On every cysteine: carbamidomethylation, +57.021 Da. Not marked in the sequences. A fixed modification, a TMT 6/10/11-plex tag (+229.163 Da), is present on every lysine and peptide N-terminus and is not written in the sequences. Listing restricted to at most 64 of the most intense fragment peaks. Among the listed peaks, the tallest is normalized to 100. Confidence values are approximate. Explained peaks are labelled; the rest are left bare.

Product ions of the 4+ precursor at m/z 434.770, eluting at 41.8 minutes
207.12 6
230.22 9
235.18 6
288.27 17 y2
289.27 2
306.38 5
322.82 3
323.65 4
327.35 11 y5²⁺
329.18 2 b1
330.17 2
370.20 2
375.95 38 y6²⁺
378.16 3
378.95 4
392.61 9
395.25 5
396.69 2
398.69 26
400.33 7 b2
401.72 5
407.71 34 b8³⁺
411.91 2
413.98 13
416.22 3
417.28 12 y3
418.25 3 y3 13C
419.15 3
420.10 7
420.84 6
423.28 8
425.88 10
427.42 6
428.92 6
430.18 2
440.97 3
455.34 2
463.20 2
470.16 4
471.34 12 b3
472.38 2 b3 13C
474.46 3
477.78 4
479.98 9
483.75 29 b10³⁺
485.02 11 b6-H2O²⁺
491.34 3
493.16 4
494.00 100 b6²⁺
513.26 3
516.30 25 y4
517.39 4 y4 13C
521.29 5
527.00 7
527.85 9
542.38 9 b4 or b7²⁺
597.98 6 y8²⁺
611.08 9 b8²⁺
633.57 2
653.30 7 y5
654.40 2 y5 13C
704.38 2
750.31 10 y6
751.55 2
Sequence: VAAASKPHVEIR, very strong
Modifications: only the fixed ones
Molecular formula: C72[13C]8H136N20[15N]2O20
Monoisotopic mass: 1735.0510 Da
Matched intensity: 61%
Cleavages seen: 9 of 11
Protein: Cellular retinoic acid-binding protein 1 (CRABP1, P29762)
Taxon: Homo sapiens
Order taken from the database: S5-K6, I11-R12

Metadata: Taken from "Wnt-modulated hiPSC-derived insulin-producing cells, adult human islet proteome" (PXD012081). The sample originates from Homo sapiens. Enzyme: trypsin. The measurements used Orbitrap Fusion as the mass spectrometer and CID for fragmentation. Fragment tolerance: 0.5 m/z.